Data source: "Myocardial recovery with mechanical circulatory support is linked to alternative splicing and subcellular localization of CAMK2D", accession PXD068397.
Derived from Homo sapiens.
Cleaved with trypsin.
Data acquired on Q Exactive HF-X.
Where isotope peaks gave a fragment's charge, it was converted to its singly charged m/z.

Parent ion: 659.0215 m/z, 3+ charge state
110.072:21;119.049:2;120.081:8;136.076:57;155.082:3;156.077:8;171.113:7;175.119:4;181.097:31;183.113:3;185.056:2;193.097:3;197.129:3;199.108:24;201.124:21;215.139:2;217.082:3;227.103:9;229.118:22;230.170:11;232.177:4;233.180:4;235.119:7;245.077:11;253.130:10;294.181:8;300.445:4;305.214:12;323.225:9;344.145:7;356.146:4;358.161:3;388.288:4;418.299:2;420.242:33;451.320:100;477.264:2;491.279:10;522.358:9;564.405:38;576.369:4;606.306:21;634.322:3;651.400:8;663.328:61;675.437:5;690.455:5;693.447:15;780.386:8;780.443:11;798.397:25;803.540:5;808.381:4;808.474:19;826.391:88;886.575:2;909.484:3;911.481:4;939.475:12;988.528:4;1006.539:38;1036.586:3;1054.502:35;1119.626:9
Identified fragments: 451.320 = y1 +K(tmtpro); 564.405 = y2 +L; 693.447 = y3 +E; 808.474 = y4 +D; 1036.586 = y6 +DL; 420.242 = b1 +(tmtpro)-N(deam); 491.279 = b2 +A; 606.306 = b3 +D; 663.328 = b4 +G; 826.391 = b5 +Y; 939.475 = b6 +I; 1054.502 = b7 +D; 675.437 = y3-H2O; 808.381 = b5-H2O; 798.397 = a5; 911.481 = a6; 201.124 = int. ID-CO; 217.082 = int. DE-CO; 229.118 = int. ID; 245.077 = int. DE; 344.145 = int. DLD; 358.161 = int. LDE; 136.076 = imm Y; 305.214 = cleaved tag
Peptide matches:
#1 (tmtpro)-N(deam)ADGYIDLDELK(tmtpro) [99%]
Mods: a TMTpro tag on the N-terminus, deamidation on N1 and a TMTpro tag on K12
Chemical formula: C75[13C]14H141N15[15N]4O30
Matched intensity: 66%
Organism: Homo sapiens
Order not fixed by the main ion series: none